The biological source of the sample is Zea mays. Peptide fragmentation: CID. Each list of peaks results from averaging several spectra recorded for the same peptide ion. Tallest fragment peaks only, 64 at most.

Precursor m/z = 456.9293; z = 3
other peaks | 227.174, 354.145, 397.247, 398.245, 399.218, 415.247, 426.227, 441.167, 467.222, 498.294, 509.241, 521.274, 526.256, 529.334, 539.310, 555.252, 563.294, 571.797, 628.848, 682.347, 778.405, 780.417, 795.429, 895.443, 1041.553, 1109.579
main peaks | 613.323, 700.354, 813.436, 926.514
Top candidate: LLTDLLSDTHLK, near certain, 99%
Monoisotopic mass: 1367.7660 Da
Cleavages seen: 9 of 11
Residues whose order the peaks leave open: L11-K12
Peaks accounted for:
227.174  b2
397.247  y3
398.245  y3 isotope
441.167  int. SDTH
467.222  int. DTHL
498.294  y4
521.274  y9(2+)
563.294  y10-NH3(2+)
571.797  y10(2+)
613.323  y5
682.347  y6-H2O
700.354  y6
795.429  y7-H2O
813.436  y7
926.514  y8
1041.553  y9
1109.579  b10